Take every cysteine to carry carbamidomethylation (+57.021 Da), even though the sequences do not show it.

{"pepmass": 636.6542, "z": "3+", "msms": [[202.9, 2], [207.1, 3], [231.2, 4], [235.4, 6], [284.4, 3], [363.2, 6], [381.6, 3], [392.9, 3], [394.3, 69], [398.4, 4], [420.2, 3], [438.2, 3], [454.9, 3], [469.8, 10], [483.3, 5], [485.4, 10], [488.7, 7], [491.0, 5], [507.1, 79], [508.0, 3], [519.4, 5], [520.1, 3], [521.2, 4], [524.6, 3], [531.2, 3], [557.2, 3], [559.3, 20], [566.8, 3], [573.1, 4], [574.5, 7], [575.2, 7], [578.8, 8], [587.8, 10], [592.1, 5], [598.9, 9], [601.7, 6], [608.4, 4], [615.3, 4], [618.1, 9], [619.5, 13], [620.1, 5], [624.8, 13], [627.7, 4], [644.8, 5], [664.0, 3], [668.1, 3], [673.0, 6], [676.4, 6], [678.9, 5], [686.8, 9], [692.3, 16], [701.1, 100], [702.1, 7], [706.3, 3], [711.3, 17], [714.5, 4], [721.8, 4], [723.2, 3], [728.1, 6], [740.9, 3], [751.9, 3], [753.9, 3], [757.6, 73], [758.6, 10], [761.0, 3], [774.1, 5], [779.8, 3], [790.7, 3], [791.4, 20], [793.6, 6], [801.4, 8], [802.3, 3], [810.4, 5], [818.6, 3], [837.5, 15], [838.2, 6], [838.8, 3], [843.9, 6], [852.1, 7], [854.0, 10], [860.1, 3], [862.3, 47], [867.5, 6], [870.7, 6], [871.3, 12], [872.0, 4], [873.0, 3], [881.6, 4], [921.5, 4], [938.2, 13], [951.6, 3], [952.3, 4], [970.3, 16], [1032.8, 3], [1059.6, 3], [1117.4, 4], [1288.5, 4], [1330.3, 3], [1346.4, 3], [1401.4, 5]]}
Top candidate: ALYDTFCVFGNILSCK
Conf.: 99%
Modified residues: only the fixed ones
Precursor error: +23.6 ppm
Matched intensity: 56%
Bond coverage: 9 of 15
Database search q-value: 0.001
Taxon: Oryza sativa
Residues the ladder does not order: A1-L2, Y3-F6, S14-K16
Ions assigned: y3 (394.3), y8++ (469.8), y4 (507.1), y4 isotope (508.0), y9++ (519.4), b9++ (559.3), b10++ (587.8), b12-H2O++ (692.3), b12++ (701.1), b6 (711.3), b13++ (757.6), y7 (791.4), y14++ (862.3), b7 (871.3), y8 (938.2), b8 (970.3), b9 (1117.4), b11 (1288.5)

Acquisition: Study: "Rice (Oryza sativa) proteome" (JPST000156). The sample was taken from Oryza sativa. Sample details: material: undifferentiated cultured cells; extract: tryptic digest; fraction: SCX fraction 5. Cleaved with trypsin. For these measurements the instrument was LTQ Orbitrap. The fragment scans are low resolution (about ±0.5 m/z).